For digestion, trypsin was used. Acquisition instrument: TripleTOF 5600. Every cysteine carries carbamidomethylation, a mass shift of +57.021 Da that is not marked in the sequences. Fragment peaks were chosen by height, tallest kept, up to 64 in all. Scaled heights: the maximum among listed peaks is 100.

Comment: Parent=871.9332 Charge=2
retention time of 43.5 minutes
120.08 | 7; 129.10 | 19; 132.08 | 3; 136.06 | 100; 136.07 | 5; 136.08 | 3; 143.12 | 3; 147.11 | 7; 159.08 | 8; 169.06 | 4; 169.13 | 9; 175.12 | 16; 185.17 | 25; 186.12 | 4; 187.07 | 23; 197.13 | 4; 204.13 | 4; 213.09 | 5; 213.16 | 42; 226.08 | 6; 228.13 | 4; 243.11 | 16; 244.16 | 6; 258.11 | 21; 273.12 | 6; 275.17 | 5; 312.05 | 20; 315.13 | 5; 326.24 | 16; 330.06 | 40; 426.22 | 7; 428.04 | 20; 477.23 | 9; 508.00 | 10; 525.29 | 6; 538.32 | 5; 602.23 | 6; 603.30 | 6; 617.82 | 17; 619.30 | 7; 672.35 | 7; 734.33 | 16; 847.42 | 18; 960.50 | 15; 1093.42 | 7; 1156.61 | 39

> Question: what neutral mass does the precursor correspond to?
Subtract 1.00728 from the m/z and multiply the result by 2: 1741.852 Da.

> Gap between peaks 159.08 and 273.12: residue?
Subtraction gives 114.04, which matches the residue mass of asparagine (N) (114.04).

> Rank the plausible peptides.
  ASNQGEPVILDAASDAGK (prob. 99%)

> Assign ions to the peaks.
y1 at 147.11 | y2 at 204.13 | y3 at 275.17 | y5 at 477.23 | y7 at 619.30 | y8 at 734.33 | y9 at 847.42 | y10 at 960.50 | y12 at 1156.61 | b2 at 159.08 | b3 at 273.12 | y1-H2O at 129.10 | y2-H2O at 186.12 | int(DAA) at 258.11 | int(QGE) at 315.13 | int(VIL) at 326.24 | int(PVILD) at 538.32

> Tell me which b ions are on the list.
b2 and b3.